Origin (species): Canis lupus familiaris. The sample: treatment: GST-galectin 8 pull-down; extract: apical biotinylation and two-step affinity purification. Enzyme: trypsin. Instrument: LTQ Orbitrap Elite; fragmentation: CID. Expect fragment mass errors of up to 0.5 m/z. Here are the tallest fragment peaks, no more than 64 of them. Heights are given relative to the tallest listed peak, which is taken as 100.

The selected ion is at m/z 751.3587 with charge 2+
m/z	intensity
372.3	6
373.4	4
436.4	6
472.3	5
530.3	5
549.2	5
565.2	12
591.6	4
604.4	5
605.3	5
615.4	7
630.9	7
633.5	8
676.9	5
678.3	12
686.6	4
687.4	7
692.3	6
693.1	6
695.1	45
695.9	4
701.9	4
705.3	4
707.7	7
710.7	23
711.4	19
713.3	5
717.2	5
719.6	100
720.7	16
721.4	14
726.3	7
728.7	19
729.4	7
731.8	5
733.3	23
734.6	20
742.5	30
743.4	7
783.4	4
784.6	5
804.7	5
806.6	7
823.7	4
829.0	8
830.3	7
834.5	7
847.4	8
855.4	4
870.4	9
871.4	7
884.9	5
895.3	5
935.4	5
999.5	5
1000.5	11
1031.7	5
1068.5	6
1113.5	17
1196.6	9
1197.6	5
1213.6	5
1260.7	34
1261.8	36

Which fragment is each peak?
- y_4+, 565.2
- y_6+, 783.4
- y_7+, 870.4
- y_8+, 999.5
- y_9+, 1113.5
- y_10+, 1260.7
- y_10++, 630.9
- y_11++, 695.1
- b_6+, 719.6
- b_10+, 1213.6
- b_3-NH3+, 372.3
- b_5-NH3+, 615.4
- b_10-NH3+, 1196.6
- a_5+, 604.4
- precursor-H2O++, 742.5
- b_6+ 13C, 720.7
- b_10-NH3+ 13C, 1197.6

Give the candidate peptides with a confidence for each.
IKFNESFAEM[Oxidation]NR (secure)

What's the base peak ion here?
The signal at m/z 719.6 corresponds to b_6+, namely the first 6 residues (IKFNES), charge 1+.

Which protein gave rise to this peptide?
Cytochrome c oxidase subunit 4 (A0A8C0SJR3), residues 84 to 95; the same sequence is also encoded elsewhere (other genes: 1).

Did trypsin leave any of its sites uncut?
The enzyme failed to cut after K2, giving a count of 1.

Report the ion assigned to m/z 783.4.
What appears at m/z 783.4 is y_6+, namely the last 6 residues (FAEMNR), charge 1+.